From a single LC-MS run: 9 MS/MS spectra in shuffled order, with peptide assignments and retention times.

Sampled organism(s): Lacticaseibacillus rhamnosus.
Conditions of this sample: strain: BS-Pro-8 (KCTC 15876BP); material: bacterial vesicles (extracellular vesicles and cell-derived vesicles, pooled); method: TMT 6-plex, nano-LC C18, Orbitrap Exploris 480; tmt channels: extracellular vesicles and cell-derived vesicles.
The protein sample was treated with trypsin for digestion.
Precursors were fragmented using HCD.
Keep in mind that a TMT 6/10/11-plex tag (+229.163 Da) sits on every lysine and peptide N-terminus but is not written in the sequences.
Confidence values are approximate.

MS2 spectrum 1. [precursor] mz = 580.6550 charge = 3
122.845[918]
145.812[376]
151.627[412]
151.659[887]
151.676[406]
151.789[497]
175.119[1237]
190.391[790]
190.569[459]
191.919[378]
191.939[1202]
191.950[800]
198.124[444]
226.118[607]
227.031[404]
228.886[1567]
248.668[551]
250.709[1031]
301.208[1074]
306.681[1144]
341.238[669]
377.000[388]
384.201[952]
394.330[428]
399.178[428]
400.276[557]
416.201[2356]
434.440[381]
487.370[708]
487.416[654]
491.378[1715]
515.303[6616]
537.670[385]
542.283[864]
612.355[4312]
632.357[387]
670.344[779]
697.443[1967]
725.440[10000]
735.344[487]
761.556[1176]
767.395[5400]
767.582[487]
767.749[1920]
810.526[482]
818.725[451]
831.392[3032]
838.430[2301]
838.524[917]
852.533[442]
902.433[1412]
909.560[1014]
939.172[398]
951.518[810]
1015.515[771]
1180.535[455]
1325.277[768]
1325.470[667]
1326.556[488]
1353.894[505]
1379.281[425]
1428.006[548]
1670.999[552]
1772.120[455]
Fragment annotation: {"175.119": "y_1", "831.392": "y_6", "416.201": "y_6^2", "902.433": "y_7", "1015.515": "y_8", "301.208": "b_1", "400.276": "b_2", "515.303": "b_3", "612.355": "b_4", "725.440": "b_5", "838.524": "b_6", "909.560": "b_7", "542.283": "y_4-CH4SO", "670.344": "y_5-CH4SO", "767.395": "y_6-CH4SO", "384.201": "y_6-CH4SO^2", "838.430": "y_7-CH4SO", "951.518": "y_8-CH4SO", "697.443": "a_5", "810.526": "a_6", "198.124": "internal PQ-CO", "226.118": "internal PQ"}
Leading candidate: AVDPLIAPQM[Oxidation]FHR
Est. probability: 0.99
Alternative assignments: none
RT (min): 92.1

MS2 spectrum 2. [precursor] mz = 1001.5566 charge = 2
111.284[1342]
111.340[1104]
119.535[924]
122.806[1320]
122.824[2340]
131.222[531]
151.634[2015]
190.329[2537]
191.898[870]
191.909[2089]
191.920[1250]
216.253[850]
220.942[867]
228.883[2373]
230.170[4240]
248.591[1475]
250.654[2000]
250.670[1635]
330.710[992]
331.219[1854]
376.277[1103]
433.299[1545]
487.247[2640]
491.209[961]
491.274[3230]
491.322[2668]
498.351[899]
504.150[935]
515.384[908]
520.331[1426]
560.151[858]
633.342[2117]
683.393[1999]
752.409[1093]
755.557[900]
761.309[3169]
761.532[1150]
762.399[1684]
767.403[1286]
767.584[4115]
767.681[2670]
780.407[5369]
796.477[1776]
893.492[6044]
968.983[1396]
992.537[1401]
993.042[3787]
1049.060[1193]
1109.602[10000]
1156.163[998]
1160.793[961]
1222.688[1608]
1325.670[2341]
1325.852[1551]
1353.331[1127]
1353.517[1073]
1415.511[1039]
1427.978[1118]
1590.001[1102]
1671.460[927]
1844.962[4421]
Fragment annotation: {"376.277": "y_1", "433.299": "y_2", "520.331": "y_3", "683.393": "y_4", "796.477": "y_5", "1109.602": "y_8", "1222.688": "y_9", "331.219": "b_1", "633.342": "b_4", "780.407": "b_5", "893.492": "b_6", "762.399": "b_5-H2O", "992.537": "precursor-H2O^2", "993.042": "precursor-NH3^2", "230.170": "tag ion"}
Leading candidate: TTNSFLPSEIYSGK
Est. probability: 0.90
Alternative assignments: none
RT (min): 119.0

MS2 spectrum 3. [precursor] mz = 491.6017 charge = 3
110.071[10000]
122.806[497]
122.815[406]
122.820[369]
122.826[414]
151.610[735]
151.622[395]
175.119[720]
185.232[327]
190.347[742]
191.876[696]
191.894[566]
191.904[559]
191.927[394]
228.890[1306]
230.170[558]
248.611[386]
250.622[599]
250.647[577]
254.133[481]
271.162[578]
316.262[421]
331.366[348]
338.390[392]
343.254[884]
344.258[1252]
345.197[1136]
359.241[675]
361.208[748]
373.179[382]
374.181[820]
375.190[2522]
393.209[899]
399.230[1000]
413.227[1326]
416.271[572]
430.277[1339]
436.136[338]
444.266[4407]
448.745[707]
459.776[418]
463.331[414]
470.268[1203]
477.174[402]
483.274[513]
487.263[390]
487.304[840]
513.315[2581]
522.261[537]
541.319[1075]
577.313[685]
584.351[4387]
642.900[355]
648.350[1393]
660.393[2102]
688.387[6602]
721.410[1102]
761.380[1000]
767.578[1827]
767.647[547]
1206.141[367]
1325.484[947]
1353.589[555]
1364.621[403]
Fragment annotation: {"175.119": "y_1", "359.241": "y_3", "430.277": "y_4", "577.313": "y_5", "648.350": "y_6", "393.209": "y_7^2", "345.197": "b_1", "444.266": "b_2", "541.319": "b_3", "688.387": "b_4", "413.227": "b_5^2", "448.745": "b_6^2", "522.261": "b_7^2", "513.315": "y_5-CH4SO", "584.351": "y_6-CH4SO", "721.410": "y_7-CH4SO", "361.208": "y_7-CH4SO^2", "416.271": "a_2", "660.393": "a_4", "470.268": "precursor-CH4SO^3", "110.071": "H immonium", "230.170": "tag ion"}
Leading candidate: DVPFHAM[Oxidation]AIAR
Est. probability: 0.99
Alternative assignments: none
RT (min): 65.4

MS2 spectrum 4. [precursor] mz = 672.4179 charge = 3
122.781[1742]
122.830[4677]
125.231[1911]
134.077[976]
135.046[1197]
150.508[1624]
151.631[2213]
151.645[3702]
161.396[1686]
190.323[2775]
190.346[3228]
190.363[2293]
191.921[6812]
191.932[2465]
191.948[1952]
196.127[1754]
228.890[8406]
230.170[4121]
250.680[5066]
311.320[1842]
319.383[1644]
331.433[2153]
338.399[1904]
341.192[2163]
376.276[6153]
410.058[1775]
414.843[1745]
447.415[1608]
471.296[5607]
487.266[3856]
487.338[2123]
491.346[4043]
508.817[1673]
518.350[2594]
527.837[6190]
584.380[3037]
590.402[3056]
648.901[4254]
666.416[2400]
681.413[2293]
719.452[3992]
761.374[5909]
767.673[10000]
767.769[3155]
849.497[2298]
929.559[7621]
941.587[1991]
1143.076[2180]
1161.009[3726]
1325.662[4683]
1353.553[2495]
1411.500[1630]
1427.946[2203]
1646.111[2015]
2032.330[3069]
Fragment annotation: {"376.276": "y_1", "590.402": "y_3", "719.452": "y_4", "941.587": "b_4", "471.296": "b_4^2", "527.837": "b_5^2", "584.380": "b_6^2", "648.901": "b_7^2", "666.416": "precursor-H2O^3", "230.170": "tag ion"}
Leading candidate: KPQELIEETLK
Est. probability: 0.99
Alternative assignments: none
RT (min): 130.5

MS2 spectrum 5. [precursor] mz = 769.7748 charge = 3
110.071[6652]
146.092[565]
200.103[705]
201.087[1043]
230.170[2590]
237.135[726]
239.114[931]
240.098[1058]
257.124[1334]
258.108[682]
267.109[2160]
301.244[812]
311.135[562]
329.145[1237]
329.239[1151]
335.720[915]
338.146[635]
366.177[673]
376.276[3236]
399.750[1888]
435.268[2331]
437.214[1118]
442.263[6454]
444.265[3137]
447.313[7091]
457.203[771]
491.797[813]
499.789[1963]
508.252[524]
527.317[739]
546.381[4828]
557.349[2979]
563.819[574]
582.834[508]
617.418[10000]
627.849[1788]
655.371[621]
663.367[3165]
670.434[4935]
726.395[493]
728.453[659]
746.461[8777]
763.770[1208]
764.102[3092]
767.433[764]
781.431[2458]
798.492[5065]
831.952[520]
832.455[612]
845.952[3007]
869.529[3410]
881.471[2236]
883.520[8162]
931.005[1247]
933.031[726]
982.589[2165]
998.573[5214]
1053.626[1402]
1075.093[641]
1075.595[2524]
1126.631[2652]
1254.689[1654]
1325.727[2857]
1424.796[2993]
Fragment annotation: {"376.276": "y_1", "447.313": "y_2", "546.381": "y_3", "617.418": "y_4", "746.461": "y_5", "883.520": "y_6", "442.263": "y_6^2", "982.589": "y_7", "491.797": "y_7^2", "1053.626": "y_8", "527.317": "y_8^2", "655.371": "y_10^2", "329.239": "b_1", "444.265": "b_2", "557.349": "b_3", "670.434": "b_4", "798.492": "b_5", "869.529": "b_6", "998.573": "b_7", "1126.631": "b_8", "1254.689": "b_9", "1325.727": "b_10", "1424.796": "b_11", "781.431": "b_12^2", "845.952": "b_13^2", "881.471": "b_14^2", "931.005": "b_15^2", "728.453": "y_5-H2O", "582.834": "y_9-NH3^2", "301.244": "a_1", "763.770": "precursor-H2O^3", "764.102": "precursor-NH3^3", "200.103": "internal QA", "201.087": "internal AE", "237.135": "internal VH", "239.114": "internal HE-CO", "240.098": "internal EQ-H2O", "257.124": "internal QQ", "258.108": "internal EQ", "267.109": "internal HE", "311.135": "internal QAE-H2O", "329.145": "internal QAE", "338.146": "internal HEA", "366.177": "internal VHE", "437.214": "internal AVHE", "457.203": "internal QAEQ", "110.071": "H immonium", "230.170": "tag ion"}
Leading candidate: VDLIQAEQQAVHEAVAK
Est. probability: 0.99
Alternative assignments: none
RT (min): 128.8

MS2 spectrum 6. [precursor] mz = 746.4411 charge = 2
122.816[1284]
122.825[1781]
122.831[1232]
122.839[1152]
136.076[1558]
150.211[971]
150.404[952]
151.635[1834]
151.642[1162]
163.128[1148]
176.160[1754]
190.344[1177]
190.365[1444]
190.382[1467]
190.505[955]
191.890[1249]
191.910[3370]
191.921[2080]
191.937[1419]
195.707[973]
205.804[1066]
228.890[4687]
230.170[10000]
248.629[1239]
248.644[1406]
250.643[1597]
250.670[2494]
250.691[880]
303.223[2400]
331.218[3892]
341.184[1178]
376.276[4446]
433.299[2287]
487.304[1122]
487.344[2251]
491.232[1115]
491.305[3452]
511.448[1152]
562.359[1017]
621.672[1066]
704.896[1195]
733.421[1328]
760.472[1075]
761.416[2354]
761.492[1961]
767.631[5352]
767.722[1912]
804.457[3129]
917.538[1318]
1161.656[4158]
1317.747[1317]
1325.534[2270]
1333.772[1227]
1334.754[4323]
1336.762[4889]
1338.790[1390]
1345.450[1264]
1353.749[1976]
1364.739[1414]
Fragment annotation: {"376.276": "y_1", "562.359": "y_2", "733.421": "y_4", "804.457": "y_5", "917.538": "y_6", "1161.656": "y_8", "331.218": "b_1", "303.223": "a_1", "230.170": "tag ion"}
Leading candidate: TPFIAGNWK
Est. probability: 0.99
Alternative assignments: none
RT (min): 117.4

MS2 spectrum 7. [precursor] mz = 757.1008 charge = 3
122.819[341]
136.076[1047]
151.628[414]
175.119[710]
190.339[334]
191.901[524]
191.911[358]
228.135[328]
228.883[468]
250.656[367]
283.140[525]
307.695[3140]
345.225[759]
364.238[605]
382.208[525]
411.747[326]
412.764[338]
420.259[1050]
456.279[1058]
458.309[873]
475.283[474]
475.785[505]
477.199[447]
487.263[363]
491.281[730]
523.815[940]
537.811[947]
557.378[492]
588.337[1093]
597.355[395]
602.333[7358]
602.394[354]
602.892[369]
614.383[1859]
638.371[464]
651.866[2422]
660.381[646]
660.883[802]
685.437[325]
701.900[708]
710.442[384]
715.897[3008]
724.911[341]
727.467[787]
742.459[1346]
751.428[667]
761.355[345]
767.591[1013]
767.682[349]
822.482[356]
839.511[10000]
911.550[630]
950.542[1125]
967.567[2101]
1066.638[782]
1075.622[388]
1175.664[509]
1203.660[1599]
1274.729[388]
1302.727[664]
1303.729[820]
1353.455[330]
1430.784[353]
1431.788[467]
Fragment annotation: {"175.119": "y_1", "345.225": "y_3", "458.309": "y_4", "557.378": "y_5", "685.437": "y_6", "742.459": "y_7", "839.511": "y_8", "420.259": "y_8^2", "967.567": "y_9", "1066.638": "y_10", "614.383": "b_3", "307.695": "b_3^2", "727.467": "b_4", "364.238": "b_4^2", "412.764": "b_5^2", "911.550": "b_6", "456.279": "b_6^2", "537.811": "b_7^2", "1203.660": "b_8", "602.333": "b_8^2", "1302.727": "b_9", "651.866": "b_9^2", "1430.784": "b_10", "715.897": "b_10^2", "822.482": "y_8-NH3", "411.747": "y_8-NH3^2", "950.542": "y_9-NH3", "597.355": "b_3-NH3", "710.442": "b_4-NH3", "1175.664": "a_8", "1274.729": "a_9", "751.428": "precursor-NH3^3", "228.135": "internal VQ", "283.140": "internal QPG", "382.208": "internal VQPG", "477.199": "internal PSYE", "136.076": "Y immonium", "1303.729": "b_9 isotope", "1431.788": "b_10 isotope"}
Leading candidate: RLDIPSYEVQPGQVIGLR
Est. probability: 0.99
Alternative assignments: none
RT (min): 121.6

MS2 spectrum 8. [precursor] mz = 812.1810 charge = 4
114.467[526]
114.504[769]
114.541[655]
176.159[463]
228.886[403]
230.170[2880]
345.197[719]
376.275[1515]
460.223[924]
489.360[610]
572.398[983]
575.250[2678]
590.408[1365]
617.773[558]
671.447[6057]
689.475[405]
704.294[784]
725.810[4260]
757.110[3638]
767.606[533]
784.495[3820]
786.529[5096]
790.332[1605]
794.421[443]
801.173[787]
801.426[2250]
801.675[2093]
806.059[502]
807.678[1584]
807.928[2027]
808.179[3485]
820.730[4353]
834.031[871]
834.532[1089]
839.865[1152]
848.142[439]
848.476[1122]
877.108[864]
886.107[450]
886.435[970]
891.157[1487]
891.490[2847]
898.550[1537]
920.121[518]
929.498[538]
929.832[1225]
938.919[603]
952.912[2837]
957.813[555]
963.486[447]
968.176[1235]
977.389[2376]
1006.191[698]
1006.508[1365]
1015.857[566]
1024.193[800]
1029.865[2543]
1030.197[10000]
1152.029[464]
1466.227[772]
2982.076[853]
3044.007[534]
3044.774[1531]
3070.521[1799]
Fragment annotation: {"376.275": "y_1", "489.360": "y_2", "590.408": "y_3", "689.475": "y_4", "786.529": "y_5", "572.398": "y_6^2", "671.447": "y_8^2", "784.495": "y_10^2", "834.031": "y_11^2", "898.550": "y_12^2", "757.110": "y_16^3", "848.142": "y_19^3", "891.157": "y_20^3", "929.498": "y_21^3", "345.197": "b_1", "460.223": "b_2", "575.250": "b_3", "704.294": "b_4", "977.389": "b_7", "617.773": "b_9^2", "725.810": "b_11^2", "790.332": "b_12^2", "839.865": "b_13^2", "952.912": "b_15^2", "820.730": "b_18^3", "886.107": "b_20^3", "807.678": "precursor-H2O^4", "807.928": "precursor-NH3^4", "230.170": "tag ion", "808.179": "precursor-NH3^4 isotope", "834.532": "y_11^2 isotope", "848.476": "y_19^3 isotope", "886.435": "b_20^3 isotope", "891.490": "y_20^3 isotope", "929.832": "y_21^3 isotope"}
Leading candidate: DDDEGSETRTDEVPEPTKPVTIK
Est. probability: 0.99
Alternative assignments: none
RT (min): 80.5

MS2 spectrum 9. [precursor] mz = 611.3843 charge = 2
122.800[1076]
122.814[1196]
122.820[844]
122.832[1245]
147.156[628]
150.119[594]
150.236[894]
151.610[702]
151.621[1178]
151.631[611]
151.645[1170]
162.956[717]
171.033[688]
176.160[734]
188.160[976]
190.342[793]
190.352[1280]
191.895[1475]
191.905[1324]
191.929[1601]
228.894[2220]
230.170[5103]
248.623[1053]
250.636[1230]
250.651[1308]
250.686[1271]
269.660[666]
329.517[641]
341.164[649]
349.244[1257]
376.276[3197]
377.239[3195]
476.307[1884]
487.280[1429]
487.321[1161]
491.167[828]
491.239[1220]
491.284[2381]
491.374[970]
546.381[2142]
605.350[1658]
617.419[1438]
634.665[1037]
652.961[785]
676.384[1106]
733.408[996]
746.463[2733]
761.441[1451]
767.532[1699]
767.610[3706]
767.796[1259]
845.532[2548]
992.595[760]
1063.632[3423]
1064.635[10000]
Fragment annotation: {"376.276": "y_1", "546.381": "y_3", "617.419": "y_4", "746.463": "y_5", "845.532": "y_6", "377.239": "b_1", "476.307": "b_2", "605.350": "b_3", "676.384": "b_4", "733.408": "b_5", "349.244": "a_1", "230.170": "tag ion"}
Leading candidate: FVEAGIK
Est. probability: 0.99
Alternative assignments: none
RT (min): 89.8